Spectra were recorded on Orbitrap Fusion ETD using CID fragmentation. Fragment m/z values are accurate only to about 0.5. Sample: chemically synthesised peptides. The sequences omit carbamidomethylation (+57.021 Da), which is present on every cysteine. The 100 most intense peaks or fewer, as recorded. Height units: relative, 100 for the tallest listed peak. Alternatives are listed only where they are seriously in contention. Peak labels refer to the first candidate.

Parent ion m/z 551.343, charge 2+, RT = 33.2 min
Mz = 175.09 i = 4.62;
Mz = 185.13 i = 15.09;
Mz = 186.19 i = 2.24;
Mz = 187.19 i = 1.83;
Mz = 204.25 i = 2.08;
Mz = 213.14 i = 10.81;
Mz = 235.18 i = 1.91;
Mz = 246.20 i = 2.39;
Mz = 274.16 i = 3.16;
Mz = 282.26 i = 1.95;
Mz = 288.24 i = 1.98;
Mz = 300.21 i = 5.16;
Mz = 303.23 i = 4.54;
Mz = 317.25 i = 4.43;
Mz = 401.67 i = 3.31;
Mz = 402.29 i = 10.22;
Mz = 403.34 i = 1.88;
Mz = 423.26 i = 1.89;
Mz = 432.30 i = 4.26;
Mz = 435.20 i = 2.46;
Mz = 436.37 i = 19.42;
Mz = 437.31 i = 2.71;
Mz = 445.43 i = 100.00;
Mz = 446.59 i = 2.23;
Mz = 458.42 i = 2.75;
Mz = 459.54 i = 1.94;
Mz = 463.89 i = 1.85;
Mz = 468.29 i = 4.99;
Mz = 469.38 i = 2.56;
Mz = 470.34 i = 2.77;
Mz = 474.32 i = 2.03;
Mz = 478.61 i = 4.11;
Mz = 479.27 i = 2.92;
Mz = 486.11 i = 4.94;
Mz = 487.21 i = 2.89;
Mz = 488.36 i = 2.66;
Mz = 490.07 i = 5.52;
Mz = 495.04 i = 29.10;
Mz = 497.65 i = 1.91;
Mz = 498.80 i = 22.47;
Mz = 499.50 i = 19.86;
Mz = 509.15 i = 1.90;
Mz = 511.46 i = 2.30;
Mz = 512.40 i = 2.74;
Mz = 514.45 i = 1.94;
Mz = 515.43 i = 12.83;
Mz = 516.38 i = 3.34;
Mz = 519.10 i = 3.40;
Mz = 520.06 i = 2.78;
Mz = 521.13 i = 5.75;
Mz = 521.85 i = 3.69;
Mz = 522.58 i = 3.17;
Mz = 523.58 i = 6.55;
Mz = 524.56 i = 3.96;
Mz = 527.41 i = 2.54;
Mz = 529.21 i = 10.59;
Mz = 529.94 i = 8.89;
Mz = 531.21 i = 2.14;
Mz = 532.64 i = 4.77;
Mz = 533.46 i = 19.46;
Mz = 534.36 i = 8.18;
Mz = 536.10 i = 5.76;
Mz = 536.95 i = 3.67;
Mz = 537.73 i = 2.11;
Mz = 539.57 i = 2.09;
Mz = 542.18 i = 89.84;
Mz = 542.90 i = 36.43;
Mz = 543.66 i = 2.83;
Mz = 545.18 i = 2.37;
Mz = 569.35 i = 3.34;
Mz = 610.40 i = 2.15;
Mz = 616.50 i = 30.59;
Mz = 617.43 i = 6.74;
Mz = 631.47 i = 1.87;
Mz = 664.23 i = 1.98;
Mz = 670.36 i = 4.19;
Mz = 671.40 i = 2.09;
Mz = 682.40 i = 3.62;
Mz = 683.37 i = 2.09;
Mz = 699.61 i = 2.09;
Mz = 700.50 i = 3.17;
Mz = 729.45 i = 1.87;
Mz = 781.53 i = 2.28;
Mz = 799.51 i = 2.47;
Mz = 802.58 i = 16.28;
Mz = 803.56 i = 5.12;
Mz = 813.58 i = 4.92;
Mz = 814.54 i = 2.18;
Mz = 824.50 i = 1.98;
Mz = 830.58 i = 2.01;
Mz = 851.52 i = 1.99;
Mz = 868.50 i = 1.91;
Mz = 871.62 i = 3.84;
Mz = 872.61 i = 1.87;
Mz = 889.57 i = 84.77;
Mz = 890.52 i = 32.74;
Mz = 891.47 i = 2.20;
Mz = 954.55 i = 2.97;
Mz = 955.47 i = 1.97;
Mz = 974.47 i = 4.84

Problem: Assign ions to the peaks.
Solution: 445.43 = y_7++; 542.18 = prec-H2O++; 889.57 = y_7; 890.52 = y_7 isotope; 616.50 = y_5; 495.04 = y_8++; 436.37 = y_7-H2O++; 802.58 = y_6; 185.13 = a_2; 515.43 = y_4; 213.14 = b_2; 402.29 = y_3; 617.43 = y_5 isotope; 300.21 = b_3; 803.56 = y_6 isotope; 468.29 = b_4-H2O; 175.09 = y_1; 303.23 = y_2; 871.62 = y_7-H2O; 682.40 = b_6-H2O; 516.38 = y_4 isotope; 569.35 = b_5-H2O; 700.50 = b_6; 799.51 = b_7; 781.53 = b_7-H2O; 683.37 = b_6-H2O isotope; 403.34 = y_3 isotope

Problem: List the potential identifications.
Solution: IVSWTLVKR, probability 99%